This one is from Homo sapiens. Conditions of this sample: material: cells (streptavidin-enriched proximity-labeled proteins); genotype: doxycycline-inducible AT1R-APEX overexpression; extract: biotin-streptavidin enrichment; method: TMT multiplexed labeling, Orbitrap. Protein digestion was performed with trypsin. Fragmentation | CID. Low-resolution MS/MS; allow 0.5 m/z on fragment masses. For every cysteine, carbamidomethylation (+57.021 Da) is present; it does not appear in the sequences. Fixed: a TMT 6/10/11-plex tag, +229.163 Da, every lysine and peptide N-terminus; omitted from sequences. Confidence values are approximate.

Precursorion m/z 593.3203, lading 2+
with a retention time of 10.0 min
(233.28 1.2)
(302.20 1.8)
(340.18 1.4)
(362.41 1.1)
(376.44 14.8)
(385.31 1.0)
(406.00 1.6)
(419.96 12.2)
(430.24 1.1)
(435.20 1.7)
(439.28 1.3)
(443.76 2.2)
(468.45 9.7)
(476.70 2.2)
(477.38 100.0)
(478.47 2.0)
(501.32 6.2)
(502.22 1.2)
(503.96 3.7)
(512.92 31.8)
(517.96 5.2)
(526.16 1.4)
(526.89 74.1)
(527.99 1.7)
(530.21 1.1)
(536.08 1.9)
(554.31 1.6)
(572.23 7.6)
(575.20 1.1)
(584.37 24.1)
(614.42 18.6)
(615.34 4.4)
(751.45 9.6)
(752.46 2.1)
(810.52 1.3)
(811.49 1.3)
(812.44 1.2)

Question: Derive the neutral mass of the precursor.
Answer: A neutral mass of 1184.626 Da follows from (m/z − 1.00728) × 2.

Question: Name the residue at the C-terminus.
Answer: D (aspartate).

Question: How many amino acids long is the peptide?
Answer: 9 residues.

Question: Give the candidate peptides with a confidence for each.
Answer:
- TVAIHSDVD (prob. 99%)

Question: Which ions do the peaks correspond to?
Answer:
y5 572.23
b3 501.32
b4 614.42
b5 751.45
b5^2 376.44
b6^2 419.96
b7^2 477.38
b8^2 526.89
b7-18^2 468.45
prec-18^2 584.37
b3 13C 502.22
b4 13C 615.34
b5 13C 752.46

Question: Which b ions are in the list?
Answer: b3, b4, b5, b6, b7 and b8.

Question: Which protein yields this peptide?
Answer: Propionyl-CoA carboxylase alpha chain, mitochondrial (PCCA, P05165), residues 89 to 97.

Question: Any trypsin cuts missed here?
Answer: Zero missed sites.

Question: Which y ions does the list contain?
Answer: y5.